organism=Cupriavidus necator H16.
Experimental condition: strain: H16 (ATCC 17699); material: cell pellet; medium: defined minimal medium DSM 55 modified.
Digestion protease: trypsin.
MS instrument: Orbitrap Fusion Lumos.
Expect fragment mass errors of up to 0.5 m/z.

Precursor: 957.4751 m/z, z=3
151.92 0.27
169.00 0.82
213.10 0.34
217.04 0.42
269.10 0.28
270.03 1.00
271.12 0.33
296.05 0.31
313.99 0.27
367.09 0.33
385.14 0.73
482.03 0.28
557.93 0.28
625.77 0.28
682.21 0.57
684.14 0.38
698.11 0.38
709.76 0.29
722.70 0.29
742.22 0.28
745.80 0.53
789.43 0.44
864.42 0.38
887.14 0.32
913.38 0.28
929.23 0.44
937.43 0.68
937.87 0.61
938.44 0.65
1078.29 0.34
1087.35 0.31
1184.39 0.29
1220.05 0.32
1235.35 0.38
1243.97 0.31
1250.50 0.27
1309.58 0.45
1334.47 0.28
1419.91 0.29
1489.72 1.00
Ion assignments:
- b16, 1489.72
- y4, 385.14
- b20²⁺, 937.87
- b16²⁺, 745.80
- y2, 217.04
- y7, 698.11
- b4²⁺, 213.10
- b19²⁺, 887.14
- b26²⁺, 1243.97
- b23²⁺, 1087.35
- b15²⁺, 709.76
- b25-H2O²⁺ or b25-NH3²⁺, 1184.39
- b29-H2O³⁺ or b29-NH3³⁺, 913.38
- b13²⁺, 625.77
- b13, 1250.50
Putative peptide: KAKPATPAATPDTPAAPDATPDSPDTPATP
Chance of being right: 90%
PTMs: none; Molecular formula: C124H196N32O46; Protein match: Activator of osmoprotectant transporter (H16_B0976, Q0K2K7); Protein positions: 158-187; Organism: Cupriavidus necator; Residues the ladder does not order: K1-P4, A5-T13, P14-A15, P17-A19, P21-S23, P24-T26, P27-A28, T29-P30